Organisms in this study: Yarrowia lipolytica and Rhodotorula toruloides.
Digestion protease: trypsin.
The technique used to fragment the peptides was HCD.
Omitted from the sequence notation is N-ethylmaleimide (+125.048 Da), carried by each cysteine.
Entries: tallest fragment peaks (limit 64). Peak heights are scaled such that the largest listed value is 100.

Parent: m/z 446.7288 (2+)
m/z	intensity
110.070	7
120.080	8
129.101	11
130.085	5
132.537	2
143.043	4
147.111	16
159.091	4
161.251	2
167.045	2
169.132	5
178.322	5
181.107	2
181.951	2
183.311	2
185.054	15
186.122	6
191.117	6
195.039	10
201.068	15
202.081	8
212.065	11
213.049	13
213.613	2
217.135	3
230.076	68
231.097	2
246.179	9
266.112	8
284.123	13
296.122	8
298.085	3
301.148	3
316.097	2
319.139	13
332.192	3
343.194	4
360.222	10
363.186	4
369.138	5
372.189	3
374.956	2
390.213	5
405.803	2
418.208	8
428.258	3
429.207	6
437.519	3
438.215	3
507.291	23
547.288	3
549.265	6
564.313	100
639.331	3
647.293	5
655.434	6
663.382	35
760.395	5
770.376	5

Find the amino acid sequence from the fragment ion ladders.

The neutral mass of the precursor (m/z 446.7288, 2+) is 891.443 Da.

From the C-terminus, the y series, with water plus one proton (19.018) as its origin:
y1 147.111: +128.093 = K
y2 246.179: +99.068 = V
y3 360.222: +114.043 = N
y4 507.291: +147.069 = F
y5 564.313: +57.022 = G
y6 663.382: +99.069 = V
The last y ion falls 229.07 short of MH+, which corresponds to a gap that fits D + N (order open)

These singly charged ions give only part of the sequence: (229.07 Da)VGFNVK.

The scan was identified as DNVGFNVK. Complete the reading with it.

Gap 229.07 -> DN (229.070)
Peptide mass: 891.445 Da (calculated).

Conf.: 99%
Peaks accounted for: 564.31: y5, 230.08: b2, 663.38: y6, 507.29: y4, 147.11: y1, 213.05: b2-NH3, 319.14: int(GFN), 129.10: y1-H2O, 212.07: b2-H2O, 360.22: y3, 246.18: y2, 202.08: a2, 120.08: immonium F, 418.21: int(NVGF), 369.14: b4-NH3, 760.40: y7-NH3, 130.09: y1-NH3, 343.19: y3-NH3, 547.29: y5-NH3, 332.19: y6++, 301.15: a3, 438.22: prec-NH3++